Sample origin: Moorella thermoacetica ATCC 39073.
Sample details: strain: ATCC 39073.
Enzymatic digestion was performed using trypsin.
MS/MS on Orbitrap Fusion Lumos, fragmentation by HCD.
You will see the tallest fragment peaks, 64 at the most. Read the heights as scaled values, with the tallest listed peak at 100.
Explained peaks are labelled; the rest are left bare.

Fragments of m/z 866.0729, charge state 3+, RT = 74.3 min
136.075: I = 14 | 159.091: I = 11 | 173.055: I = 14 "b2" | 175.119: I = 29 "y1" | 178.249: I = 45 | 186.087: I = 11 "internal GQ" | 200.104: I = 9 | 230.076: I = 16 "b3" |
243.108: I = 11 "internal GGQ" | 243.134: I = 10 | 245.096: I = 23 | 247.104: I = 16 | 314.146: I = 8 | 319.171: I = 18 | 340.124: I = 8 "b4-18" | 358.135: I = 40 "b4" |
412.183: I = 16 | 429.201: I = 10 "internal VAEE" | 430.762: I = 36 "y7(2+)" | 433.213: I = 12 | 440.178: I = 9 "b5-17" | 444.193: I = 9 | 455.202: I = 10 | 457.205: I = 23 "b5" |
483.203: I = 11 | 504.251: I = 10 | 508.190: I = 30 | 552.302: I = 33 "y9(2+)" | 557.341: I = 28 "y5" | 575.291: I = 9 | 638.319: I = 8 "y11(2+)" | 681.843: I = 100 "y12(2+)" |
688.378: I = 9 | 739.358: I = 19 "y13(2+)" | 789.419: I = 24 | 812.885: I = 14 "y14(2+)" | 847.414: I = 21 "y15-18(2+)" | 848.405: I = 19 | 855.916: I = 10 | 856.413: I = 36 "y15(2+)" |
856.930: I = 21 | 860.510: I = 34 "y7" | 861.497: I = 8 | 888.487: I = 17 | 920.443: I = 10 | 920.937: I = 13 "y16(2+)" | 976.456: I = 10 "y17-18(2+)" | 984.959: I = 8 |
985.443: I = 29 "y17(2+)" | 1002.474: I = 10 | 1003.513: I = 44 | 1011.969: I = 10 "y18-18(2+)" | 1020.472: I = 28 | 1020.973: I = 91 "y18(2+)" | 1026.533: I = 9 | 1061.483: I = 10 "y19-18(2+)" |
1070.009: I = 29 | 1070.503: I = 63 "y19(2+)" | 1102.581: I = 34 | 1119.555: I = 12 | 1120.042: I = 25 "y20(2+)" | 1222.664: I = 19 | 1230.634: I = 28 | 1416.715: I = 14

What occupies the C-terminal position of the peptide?
Residue: arginine (R).

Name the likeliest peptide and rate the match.
DGGQVVAEESFN(+0.98)SGDQDFRPALTR, probability 0.99

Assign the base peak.
The ion at m/z 681.843 is y12(2+), corresponding to the last 12 residues (SGDQDFRPALTR), charge 2+.

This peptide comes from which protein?
Amino acid/amide ABC transporter substrate-binding protein, HAAT family (Moth_2502, Q2RFK5), residues 212 to 235; the same sequence is also encoded elsewhere (other genes: 2).